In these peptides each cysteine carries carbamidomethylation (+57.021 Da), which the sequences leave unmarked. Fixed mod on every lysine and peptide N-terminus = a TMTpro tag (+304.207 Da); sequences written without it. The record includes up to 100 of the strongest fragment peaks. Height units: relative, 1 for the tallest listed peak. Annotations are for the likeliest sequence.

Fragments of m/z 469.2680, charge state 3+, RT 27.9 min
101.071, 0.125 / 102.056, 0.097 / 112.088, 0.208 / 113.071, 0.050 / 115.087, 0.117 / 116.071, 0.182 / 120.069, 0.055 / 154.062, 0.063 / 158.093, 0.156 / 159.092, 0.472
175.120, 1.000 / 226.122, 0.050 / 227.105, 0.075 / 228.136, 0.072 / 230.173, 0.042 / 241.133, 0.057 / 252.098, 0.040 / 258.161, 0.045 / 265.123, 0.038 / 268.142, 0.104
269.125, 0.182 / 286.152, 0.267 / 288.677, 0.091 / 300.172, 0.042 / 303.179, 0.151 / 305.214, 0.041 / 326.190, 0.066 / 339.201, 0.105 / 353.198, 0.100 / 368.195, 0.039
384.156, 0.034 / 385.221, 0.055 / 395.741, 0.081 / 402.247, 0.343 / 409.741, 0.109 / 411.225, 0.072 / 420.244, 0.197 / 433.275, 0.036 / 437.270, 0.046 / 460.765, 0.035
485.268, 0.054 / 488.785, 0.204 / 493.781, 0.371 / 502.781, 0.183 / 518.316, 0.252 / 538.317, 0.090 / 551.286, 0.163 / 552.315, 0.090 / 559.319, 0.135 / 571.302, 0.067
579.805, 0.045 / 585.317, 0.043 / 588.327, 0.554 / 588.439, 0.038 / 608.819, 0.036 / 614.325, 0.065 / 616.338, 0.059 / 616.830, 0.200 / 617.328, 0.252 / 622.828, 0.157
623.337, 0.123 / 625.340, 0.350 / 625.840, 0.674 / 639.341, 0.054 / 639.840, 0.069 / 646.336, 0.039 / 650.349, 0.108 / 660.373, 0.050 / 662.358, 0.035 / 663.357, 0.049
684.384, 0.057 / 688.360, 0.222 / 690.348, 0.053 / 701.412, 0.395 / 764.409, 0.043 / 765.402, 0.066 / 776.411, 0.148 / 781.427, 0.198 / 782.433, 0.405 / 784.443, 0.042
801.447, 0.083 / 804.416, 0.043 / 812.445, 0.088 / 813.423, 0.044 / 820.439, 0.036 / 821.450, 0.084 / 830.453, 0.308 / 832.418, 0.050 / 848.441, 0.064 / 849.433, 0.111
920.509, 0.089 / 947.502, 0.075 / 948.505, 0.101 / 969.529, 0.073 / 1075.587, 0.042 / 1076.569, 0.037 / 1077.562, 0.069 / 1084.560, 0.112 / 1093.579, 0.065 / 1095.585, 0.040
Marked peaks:
175.120  y1
303.179  y2
402.247  y3
588.327  y4
701.412  y5
830.453  y6
493.781  y7++
420.244  b1
288.677  b2++
353.198  b3++
409.741  b4++
502.781  b5++
552.315  b6++
616.338  b7++
158.093  y1-NH3
286.152  y2-NH3
385.221  y3-NH3
571.302  y4-NH3
684.384  y5-NH3
812.445  y6-H2O
813.423  y6-NH3
969.529  y7-NH3
485.268  y7-NH3++
559.319  b2-NH3
688.360  b3-NH3
801.447  b4-NH3
228.136  internal VQ
300.172  internal LW
585.317  internal RELW
101.071  immonium Q
102.056  immonium E
112.088  immonium R-NH3
159.092  immonium W
305.214  tag ion
Best hit: DRELWVQR
Estimated confidence: 0.99
Modifications: only the fixed ones | Mass error: +1.7 ppm | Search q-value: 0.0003 | Protein match: Ubiquitin-fold modifier-conjugating enzyme 1 (Ufc1, Q9CR09) | Position in protein: 24-31

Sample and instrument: The sample was sourced from Mus musculus. Sample conditions: material: medial prefrontal cortex. Peptides were produced with trypsin as the protease. The mass spectrometer used for acquisition was Orbitrap Fusion Lumos.